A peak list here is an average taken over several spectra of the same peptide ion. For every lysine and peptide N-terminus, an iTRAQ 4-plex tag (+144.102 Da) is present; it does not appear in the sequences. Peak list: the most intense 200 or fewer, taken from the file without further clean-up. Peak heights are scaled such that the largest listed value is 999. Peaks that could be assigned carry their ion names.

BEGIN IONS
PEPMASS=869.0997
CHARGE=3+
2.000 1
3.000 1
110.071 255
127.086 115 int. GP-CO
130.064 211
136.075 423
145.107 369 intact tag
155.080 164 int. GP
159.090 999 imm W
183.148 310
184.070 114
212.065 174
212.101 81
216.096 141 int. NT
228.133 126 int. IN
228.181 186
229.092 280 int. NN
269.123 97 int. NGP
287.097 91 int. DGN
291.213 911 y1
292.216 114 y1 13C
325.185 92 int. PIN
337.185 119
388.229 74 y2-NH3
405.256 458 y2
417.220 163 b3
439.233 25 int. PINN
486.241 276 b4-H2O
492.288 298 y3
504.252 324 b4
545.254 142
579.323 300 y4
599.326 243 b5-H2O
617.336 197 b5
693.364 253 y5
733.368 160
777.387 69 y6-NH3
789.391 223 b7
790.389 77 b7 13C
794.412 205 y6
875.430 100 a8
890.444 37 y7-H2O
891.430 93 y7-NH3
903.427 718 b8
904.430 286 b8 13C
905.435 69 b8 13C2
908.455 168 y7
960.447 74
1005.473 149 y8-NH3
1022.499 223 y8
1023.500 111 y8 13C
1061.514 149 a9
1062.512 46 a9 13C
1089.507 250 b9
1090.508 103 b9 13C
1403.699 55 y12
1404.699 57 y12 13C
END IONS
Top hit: GNTSIDGNWINGPINNTNSSNK (confident, 99%)
Chemical formula: C103[13C]6H173N33[15N]2O39

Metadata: Material from Plasmodium falciparum was analysed. The method of fragmentation was HCD.